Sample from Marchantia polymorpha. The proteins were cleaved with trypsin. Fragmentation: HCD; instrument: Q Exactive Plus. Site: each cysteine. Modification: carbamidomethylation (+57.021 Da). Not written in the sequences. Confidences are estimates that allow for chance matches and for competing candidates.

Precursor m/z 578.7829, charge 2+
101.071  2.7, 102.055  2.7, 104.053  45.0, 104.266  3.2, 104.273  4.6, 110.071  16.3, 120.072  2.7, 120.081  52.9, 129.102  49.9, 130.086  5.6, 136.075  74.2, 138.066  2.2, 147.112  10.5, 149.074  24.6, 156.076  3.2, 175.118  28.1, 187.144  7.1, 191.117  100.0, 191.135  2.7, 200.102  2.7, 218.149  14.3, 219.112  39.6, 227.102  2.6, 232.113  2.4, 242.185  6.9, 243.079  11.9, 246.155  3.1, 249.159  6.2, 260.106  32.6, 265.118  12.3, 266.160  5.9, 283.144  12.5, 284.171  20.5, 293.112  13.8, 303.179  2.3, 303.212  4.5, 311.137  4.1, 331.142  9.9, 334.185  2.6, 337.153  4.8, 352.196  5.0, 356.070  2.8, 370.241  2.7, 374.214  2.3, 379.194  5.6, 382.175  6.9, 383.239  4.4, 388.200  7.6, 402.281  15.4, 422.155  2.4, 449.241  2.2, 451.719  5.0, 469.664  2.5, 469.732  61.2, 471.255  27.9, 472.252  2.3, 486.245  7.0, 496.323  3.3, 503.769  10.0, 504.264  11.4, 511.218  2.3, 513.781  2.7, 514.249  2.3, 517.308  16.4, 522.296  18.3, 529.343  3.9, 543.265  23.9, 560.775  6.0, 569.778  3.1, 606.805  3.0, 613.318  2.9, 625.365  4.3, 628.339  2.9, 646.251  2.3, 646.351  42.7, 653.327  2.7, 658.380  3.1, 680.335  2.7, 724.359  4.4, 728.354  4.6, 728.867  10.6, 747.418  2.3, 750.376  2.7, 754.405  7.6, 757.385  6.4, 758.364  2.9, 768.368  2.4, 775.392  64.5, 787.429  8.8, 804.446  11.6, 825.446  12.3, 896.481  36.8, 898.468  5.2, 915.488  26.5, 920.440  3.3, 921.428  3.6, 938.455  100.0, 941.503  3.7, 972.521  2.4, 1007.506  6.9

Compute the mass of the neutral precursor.
Neutral mass = 2 × (m/z − 1.00728) = 1155.551 Da.

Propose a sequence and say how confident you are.
AFYEEDVKR
Estimated confidence: 99%
Alternatives: n/a

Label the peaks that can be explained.
* 102.06 = imm. E
* 120.08 = imm. F
* 136.08 = imm. Y
* 175.12 = y1
* 191.12 = a2
* 219.11 = b2
* 265.12 = internal YE-28
* 283.14 = internal FY-28
* 293.11 = internal YE
* 303.21 = y2
* 311.14 = internal FY
* 379.19 = y6-18^2
* 382.18 = b3
* 388.20 = y6^2
* 402.28 = y3
* 422.16 = internal YEE
* 469.73 = y7^2
* 511.22 = b4
* 517.31 = y4
* 543.27 = y8^2
* 569.78 = prec-18^2
* 628.34 = y5-18
* 646.35 = y5
* 757.39 = y6-18
* 758.36 = y6-17
* 775.39 = y6
* 920.44 = y7-18
* 921.43 = y7-17
* 938.46 = y7
Probably co-isolated: MQAAEELVHK/2 at m/z 578.30, with y1 147.11, b2 260.11, y2 284.17, b3 331.14, y3 383.24, y4 496.32, y5 625.37, y6 754.41, y7 825.45, y8 896.48